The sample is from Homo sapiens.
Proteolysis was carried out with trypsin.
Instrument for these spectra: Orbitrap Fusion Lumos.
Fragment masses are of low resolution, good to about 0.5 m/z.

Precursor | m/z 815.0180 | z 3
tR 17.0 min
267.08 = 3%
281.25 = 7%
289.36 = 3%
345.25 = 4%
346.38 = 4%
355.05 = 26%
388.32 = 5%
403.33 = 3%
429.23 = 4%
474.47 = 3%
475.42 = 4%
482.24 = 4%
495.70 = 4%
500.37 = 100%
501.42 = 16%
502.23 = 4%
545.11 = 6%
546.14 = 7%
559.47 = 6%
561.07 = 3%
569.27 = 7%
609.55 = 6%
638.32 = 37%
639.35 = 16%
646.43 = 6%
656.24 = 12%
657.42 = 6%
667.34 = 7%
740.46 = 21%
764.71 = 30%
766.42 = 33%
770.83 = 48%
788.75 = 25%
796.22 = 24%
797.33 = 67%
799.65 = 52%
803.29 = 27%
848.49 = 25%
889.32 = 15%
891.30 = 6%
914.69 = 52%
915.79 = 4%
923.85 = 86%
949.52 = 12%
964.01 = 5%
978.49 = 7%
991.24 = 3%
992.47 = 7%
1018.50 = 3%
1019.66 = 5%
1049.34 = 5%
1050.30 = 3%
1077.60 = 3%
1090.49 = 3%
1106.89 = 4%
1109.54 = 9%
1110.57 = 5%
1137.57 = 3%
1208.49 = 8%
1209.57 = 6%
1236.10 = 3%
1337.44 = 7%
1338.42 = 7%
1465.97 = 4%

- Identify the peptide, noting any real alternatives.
  (+229.16)-DLSTSDTC(+57.02)VEQSHSS(+79.97)PGGGGR - fairly high, 95%

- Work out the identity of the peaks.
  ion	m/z
y5	403.33
y6 +P	500.37
y7 +S(+79.97)	667.34
y9 +HS	891.30
y10 +S	978.49
b1 +(+229.16)-D	345.25
b4 +LST	646.43
b6 +SD	848.49
b7 +T	949.52
b8 +C(+57.02)	1109.54
b9 +V	1208.49
b14++	889.32
y6-H2O	482.24
y8-H3PO4	656.24
y12-H3PO4	1137.57
b15-H3PO4++	923.85
y6 M+1	501.42
y8-H3PO4 M+1	657.42
b8 M+1	1110.57
b9 M+1	1209.57

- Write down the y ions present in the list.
  y5, y6, y7, y9 and y10.

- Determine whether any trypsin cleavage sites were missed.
  No missed cleavages.